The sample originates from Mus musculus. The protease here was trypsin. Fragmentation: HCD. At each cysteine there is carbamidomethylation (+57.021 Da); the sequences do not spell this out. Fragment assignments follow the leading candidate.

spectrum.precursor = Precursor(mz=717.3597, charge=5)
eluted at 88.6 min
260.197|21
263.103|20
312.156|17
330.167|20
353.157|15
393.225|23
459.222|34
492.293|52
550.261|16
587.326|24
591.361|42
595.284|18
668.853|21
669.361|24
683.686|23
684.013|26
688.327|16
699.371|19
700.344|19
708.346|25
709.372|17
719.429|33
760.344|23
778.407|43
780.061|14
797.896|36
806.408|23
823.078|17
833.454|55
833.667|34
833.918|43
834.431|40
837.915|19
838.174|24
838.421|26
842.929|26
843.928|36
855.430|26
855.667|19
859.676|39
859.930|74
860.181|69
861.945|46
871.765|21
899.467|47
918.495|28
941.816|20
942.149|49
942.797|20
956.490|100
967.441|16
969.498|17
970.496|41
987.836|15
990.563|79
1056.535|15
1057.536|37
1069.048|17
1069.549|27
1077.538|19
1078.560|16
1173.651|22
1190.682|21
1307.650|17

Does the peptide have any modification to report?
Yes. Reportable: oxidation on M4.

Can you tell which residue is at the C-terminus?
R, arginine.

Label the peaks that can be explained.
393.225: y3 +FAR; 492.293: y4 +V; 591.361: y5 +V; 719.429: y6 +Q; 833.454: y7 +N; 1173.651: y10 +PDK; 587.326: y10^2; 668.853: y11^2 +Y; 797.896: y13^2 +EE; 861.945: y14^2 +K; 918.495: y15^2 +I; 684.013: y17^3 +DV; 1069.048: y18^2 +S; 871.765: y22^3; 941.816: y24^3 +PI; 760.344: b6; 970.496: b8 +PI; 688.327: b11^2 +FEE; 942.149: y24^3+i; 1069.549: y18^2+i

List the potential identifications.
FSQM(+15.99)LHPIFEEASDVIKEEYPDKNQVVFAR, near certain